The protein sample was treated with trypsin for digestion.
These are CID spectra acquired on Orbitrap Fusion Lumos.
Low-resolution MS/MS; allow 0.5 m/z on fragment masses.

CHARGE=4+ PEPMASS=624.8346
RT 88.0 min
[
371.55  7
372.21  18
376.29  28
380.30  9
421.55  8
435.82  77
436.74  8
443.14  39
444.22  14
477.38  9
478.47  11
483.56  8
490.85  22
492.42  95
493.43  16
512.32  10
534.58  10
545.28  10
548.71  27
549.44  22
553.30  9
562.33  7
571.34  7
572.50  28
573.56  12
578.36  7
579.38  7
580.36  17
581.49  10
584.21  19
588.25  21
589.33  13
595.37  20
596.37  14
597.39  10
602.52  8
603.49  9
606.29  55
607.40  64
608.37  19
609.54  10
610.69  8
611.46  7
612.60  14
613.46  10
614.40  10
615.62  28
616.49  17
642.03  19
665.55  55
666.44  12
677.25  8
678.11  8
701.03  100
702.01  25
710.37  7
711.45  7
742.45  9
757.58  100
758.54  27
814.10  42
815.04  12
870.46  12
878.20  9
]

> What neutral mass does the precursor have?
Computed: 2495.309 Da. Method: (m/z − 1.00728) × 4.

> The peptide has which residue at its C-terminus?
Arginine, i.e. R.

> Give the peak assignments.
701.03 → y13^2
757.58 → y14^2
492.42 → b6^2
435.82 → b5^2
665.55 → y12^2
814.10 → y15^2
572.50 → y10^2
595.37 → b3
642.03 → b9^2
870.46 → b5
878.20 → y16^2
742.45 → b4
677.25 → b10^2
710.37 → y6

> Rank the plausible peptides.
(+229.16)-HVEFQILADAYGNVVHLGER
Match probability: 99%
Other possibilities: none

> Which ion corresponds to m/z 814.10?
The signal at m/z 814.10 corresponds to y15^2, namely the last 15 residues (ILADAYGNVVHLGER), charge 2+.